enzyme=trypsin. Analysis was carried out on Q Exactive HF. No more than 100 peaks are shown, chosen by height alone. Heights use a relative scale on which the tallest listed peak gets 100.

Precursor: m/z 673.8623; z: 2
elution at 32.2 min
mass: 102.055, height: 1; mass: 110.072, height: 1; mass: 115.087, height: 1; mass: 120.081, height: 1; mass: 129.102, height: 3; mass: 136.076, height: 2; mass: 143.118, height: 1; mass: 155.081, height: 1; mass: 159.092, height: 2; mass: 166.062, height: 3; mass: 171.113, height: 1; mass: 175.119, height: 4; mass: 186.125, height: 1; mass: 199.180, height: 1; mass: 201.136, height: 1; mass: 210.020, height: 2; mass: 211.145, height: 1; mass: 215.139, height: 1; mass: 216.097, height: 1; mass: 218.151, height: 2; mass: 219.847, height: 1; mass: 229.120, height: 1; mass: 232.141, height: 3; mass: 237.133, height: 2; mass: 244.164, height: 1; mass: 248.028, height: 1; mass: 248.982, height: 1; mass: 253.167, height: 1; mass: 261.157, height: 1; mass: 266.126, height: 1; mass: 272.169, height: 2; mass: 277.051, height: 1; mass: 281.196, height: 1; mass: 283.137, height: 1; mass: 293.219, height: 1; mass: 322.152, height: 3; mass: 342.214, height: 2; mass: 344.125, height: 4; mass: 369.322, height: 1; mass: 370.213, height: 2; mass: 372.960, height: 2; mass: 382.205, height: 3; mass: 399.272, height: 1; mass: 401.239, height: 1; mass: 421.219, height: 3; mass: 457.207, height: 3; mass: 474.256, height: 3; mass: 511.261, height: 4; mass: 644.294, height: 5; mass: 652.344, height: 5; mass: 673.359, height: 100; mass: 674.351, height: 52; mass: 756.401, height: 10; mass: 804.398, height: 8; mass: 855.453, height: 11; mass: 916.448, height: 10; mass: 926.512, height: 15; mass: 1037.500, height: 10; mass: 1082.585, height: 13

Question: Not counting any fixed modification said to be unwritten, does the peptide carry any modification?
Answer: Yes. Modification(s): formylation on the N-terminus.

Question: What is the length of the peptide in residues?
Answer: The peptide has 14 residues.

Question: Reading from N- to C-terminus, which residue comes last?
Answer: R = arginine.

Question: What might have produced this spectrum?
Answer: (+27.99)-HVGVAVAGLAPDGR
Chance of being right: 0.90

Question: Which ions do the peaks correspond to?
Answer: 175.119 y1, 232.141 y2, 756.401 y8, 926.512 y10, 166.062 b1, 322.152 b3, 421.219 b4, 237.133 a2, 143.118 VA-CO internal, 171.113 VA internal, 110.072 H immonium